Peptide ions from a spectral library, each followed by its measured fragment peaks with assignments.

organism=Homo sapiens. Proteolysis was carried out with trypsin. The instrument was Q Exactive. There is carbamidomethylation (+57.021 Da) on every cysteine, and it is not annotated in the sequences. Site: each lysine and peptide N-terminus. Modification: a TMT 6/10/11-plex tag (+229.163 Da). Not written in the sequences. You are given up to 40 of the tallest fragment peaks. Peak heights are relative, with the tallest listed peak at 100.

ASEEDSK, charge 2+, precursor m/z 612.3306
110.071 4
149.045 4
158.092 5
167.055 5
175.119 13
175.156 6
176.160 12
188.159 24
230.170 100 whole tag
239.095 7
273.212 12 a1+
285.009 12
286.009 4
287.007 9
299.061 12
301.207 13 b1+
331.217 5
355.070 9
357.068 8
376.275 10 y1+
388.239 9 b2+
420.994 7
463.307 32 y2+
489.288 6 a3+
503.266 7
517.283 7 b3+
578.335 6 y3+
580.318 7
646.324 6 b4+
673.371 5
707.378 5 y4+
744.408 5
761.349 22 b5+
866.394 7
923.446 6 y6+
994.489 6
1002.500 7
1048.503 9
1065.523 24
1066.525 36
ID confidence: 99%

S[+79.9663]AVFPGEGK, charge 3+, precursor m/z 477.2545
120.081 100 imm F
133.086 7
155.081 30 int PG
175.156 11
176.159 24
188.159 11
221.154 8
225.042 4
230.170 73 whole tag
248.180 12
256.128 4
284.124 7 int PGE
299.191 28
317.202 6
342.233 16
358.710 9 y5++
370.228 68 b2-H3PO4+
376.275 35 y1+
388.239 12
397.168 23 b1+
433.297 76 y2+
441.302 39
459.312 16
468.205 11 b2+
469.296 36 b3-H3PO4+
473.328 5
487.307 17
539.279 49 a3+
544.331 6 y3-H2O+
562.339 28 y3+
567.273 47 b3+
588.370 24
601.351 10 y4-H2O+
606.380 10
616.365 11 b4-H3PO4+
619.360 83 y4+
634.375 8
686.346 18 a4+
714.341 16 b4+
716.413 22 y5+
ID confidence: 99%